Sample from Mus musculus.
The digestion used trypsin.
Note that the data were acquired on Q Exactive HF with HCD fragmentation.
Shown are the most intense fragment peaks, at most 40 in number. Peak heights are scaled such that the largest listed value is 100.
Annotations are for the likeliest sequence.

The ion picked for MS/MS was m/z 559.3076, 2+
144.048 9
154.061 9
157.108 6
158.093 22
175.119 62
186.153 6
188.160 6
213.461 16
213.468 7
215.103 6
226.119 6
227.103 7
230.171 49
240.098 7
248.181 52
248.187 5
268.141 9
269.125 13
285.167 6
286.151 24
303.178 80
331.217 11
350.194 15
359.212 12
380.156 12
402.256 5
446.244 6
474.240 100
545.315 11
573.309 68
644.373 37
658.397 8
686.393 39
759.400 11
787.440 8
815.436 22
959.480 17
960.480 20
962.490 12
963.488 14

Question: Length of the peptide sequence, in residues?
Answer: Residues: 7.

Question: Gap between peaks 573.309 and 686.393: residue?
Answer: A residue mass of 113.084, that of leucine or isoleucine (L/I), matches the observed gap of 113.084.

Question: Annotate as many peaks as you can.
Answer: 175.119: y1 +R, 303.178: y2 +Q, 644.373: y5 +VLE, 759.400: y6 +D, 359.212: b1 +[+229.1629]-E, 474.240: b2 +D, 573.309: b3 +V, 686.393: b4 +L, 815.436: b5 +E, 157.108: y1-H2O, 158.093: y1-NH3, 285.167: y2-H2O, 286.151: y2-NH3, 331.217: a1, 446.244: a2, 658.397: a4, 787.440: a5, 215.103: internal DV, 230.171: cleaved tag

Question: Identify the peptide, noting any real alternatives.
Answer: [+229.1629]-EDVLEQR
Probability correct: 99%

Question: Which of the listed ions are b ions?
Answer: b1, b2, b3, b4 and b5.